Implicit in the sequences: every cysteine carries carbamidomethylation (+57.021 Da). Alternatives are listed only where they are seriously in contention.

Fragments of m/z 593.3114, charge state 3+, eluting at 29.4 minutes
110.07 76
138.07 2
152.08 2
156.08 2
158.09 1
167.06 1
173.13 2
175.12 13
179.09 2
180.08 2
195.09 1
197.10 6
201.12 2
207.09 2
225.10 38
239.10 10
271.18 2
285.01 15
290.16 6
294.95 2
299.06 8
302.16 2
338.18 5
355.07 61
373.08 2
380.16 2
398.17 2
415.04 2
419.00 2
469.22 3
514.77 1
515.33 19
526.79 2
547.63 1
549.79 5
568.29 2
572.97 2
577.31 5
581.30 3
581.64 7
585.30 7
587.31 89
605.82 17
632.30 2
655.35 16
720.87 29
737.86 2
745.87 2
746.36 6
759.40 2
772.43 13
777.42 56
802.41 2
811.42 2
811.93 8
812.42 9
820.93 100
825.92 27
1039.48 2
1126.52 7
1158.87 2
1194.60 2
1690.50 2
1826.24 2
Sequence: HSLMVGTHREDGVALR
Posterior probability: 99%
Calculated mass: 1776.9053 Da; Precursor mass error: +4.0 ppm; Matched intensity: 70%; Backbone bonds with an ion: 11 of 15; Species: Homo sapiens; Neutral mass: 1776.912 Da
Marked peaks: y1 +R = 175.12, y5 = 515.33, y7 +ED = 759.40, y9^2 +HR = 526.79, y10^2 +T = 577.31, y11^2 +G = 605.82, y12^2 +V = 655.35, y13^2 +M = 720.87, y14^2 +L = 777.42, y15^2 +S = 820.93, y15^3 = 547.63, b2 +HS = 225.10, b3 +L = 338.18, b4 +M = 469.22, b5 +V = 568.29, b11^2 = 632.30, b14^2 +GVA = 745.87, b15^2 +L = 802.41, y1-NH3 = 158.09, y2-NH3 = 271.18, y15-H2O^2 = 811.93, y15-NH3^2 = 812.42, b2-H2O = 207.09, a2 = 197.10, precursor-H2O^3 = 587.31, int SL-CO = 173.13, int SL = 201.12, immonium H = 110.07

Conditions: This one is from Homo sapiens. Digestion was done with trypsin. For these spectra the fragmentation method was HCD.